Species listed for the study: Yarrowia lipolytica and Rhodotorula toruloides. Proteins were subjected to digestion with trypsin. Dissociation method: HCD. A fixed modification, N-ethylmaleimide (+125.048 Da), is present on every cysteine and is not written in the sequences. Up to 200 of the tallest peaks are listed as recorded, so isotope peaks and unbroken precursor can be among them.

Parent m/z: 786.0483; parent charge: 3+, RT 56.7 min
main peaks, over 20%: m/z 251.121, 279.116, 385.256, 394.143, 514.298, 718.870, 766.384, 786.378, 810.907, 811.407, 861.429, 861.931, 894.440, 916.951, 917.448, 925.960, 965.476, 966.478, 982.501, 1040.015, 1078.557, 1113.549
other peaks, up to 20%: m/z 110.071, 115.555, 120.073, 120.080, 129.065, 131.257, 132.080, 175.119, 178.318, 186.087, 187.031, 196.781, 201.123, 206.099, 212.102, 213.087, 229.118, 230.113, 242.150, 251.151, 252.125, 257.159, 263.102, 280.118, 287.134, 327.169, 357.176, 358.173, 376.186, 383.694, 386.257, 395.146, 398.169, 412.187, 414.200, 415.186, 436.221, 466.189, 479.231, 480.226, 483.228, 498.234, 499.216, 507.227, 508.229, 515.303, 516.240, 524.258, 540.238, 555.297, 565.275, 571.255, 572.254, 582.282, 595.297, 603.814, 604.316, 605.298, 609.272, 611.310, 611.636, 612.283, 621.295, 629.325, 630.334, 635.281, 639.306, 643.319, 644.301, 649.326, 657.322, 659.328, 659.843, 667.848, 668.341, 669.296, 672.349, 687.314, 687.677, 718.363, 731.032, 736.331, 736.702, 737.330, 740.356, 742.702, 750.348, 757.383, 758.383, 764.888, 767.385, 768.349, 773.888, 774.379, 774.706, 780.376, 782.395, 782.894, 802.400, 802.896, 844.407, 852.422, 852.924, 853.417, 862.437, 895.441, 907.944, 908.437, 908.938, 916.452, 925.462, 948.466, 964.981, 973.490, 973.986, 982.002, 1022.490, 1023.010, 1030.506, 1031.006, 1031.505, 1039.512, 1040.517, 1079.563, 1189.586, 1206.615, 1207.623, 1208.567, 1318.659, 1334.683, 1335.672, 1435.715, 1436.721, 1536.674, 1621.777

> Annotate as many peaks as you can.
175.119 y1 +R
385.256 y3 +PI
514.298 y4 +E
629.325 y5 +D
766.384 y6 +H
383.694 y6^2
894.440 y7 +Q
965.476 y8 +A
1078.557 y9 +I
1206.615 y10 +Q
603.814 y10^2
1334.683 y11 +Q
667.848 y11^2
1435.715 y12 +T
718.363 y12^2
782.395 y13^2 +Q
810.907 y14^2 +G
861.429 y15^2 +T
925.462 y16^2 +Q
982.002 y17^2 +L
1039.512 y18^2 +D
279.116 b2 +MF
394.143 b3 +D
507.227 b4 +L
635.281 b5 +Q
736.331 b6 +T
611.310 y5-H2O
1189.586 y10-NH3
595.297 y10-NH3^2
659.328 y11-NH3^2
773.888 y13-NH3^2
802.400 y14-NH3^2
852.422 y15-H2O^2
852.924 y15-NH3^2
916.452 y16-H2O^2
916.951 y16-NH3^2
973.490 y17-NH3^2
1030.506 y18-H2O^2
1031.006 y18-NH3^2
251.121 a2
479.231 a4
780.376 precursor-NH3^3
186.087 int(GQ)
201.123 int(DL-CO)
212.102 int(QT-H2O)
229.118 int(DL)
230.113 int(QT)
242.150 int(LQ)
263.102 int(FD)
287.134 int(QTG)
357.176 int(DLQ)
358.173 int(QTQ)
376.186 int(FDL)
110.071 Imm-H
120.080 Imm-F
252.125 a2+i
280.118 b2+i
386.257 y3+i
395.146 b3+i
508.229 b4+i
515.303 y4+i
604.316 y10^2+i
630.334 y5+i
718.870 y12^2+i
737.330 b6+i
767.385 y6+i
782.894 y13^2+i
802.896 y14-NH3^2+i
811.407 y14^2+i
861.931 y15^2+i
862.437 y15^2+2i
895.441 y7+i
917.448 y16-NH3^2+i
966.478 y8+i
973.986 y17-NH3^2+i
1031.505 y18-NH3^2+i
1079.563 y9+i
1207.623 y10+i
1436.721 y12+i

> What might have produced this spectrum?
* MFDLQTGQTQQIAQHDEPIR: 99%

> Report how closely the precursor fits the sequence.
The calculated value is m/z 786.0499, and the resulting error is -2.0 ppm.

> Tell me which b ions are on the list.
b2, b3, b4, b5 and b6.